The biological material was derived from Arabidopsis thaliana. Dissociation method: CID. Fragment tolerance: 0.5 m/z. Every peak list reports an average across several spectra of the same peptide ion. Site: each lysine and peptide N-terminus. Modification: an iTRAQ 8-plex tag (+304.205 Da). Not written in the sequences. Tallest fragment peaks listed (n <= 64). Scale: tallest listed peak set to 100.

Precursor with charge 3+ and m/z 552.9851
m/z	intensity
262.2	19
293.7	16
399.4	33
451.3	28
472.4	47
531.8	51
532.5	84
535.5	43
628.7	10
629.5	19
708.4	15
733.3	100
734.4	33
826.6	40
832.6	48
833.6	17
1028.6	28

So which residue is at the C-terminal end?
It is arginine (R).

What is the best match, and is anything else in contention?
#1 VAGPPVVM(ox)NPISR	99%

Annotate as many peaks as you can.
y2 at 262.2; y4 at 472.4; y5++ at 293.7; y6 at 733.3; y7 at 832.6; y9 at 1028.6; b3 at 532.5; b4 at 629.5; b5-H2O at 708.4; y6 M+1 at 734.4; y7 M+1 at 833.6